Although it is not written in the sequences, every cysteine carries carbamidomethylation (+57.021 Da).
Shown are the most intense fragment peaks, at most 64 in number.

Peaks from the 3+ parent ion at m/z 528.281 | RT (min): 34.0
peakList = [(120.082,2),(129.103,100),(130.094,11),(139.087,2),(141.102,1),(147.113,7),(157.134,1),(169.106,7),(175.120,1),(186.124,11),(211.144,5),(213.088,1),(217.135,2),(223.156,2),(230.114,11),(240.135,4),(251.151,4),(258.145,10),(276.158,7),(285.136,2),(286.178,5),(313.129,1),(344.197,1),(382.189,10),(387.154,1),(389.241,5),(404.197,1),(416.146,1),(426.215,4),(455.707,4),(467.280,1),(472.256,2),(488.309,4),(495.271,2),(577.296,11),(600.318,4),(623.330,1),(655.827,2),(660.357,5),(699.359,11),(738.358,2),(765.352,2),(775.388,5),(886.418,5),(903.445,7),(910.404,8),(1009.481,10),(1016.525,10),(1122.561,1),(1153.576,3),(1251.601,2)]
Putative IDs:
* GKPFHLQDGDVIEK - 99%
Modifications: none
Formula: C71H111N19O22
Monoisotopic mass: 1581.8151 Da
Share of listed intensity explained: 68%
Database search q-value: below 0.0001
Species: Brucella abortus
Annotated peaks:
- imm. F, 120.08
- y1-H2O, 129.10
- y1, 147.11
- b2, 186.12
- y2-H2O, 258.15
- y2, 276.16
- int(PFH), 382.19
- int(DGDV), 387.15
- y3, 389.24
- y4, 488.31
- int(PFHL), 495.27
- y10(2+), 577.30
- int(PFHLQ), 623.33
- y6, 660.36
- y12(2+), 699.36
- int(PFHLQD), 738.36
- y7, 775.39
- y8-NH3, 886.42
- y8, 903.45
- y9, 1016.53
- y10, 1153.58

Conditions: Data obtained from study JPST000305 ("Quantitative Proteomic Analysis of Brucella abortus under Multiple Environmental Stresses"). Biological source: Brucella abortus. Brucella abortus was exposed for 3 h to seven single stresses (serum, nutrient starvation, acid/heat/salt/osmotic, peroxide/nitric oxide, oxygen deficiency, iron limitation, polymyxin B) and a combined multi-stress, then compared with a control grown in tryptic soy broth. Label-free proteomics quantified the proteome changes, with two biological and two technical replicates per condition. The sample: strain: 104-M; material: cells. The digesting enzyme was trypsin. Note that the instrument was Q Exactive.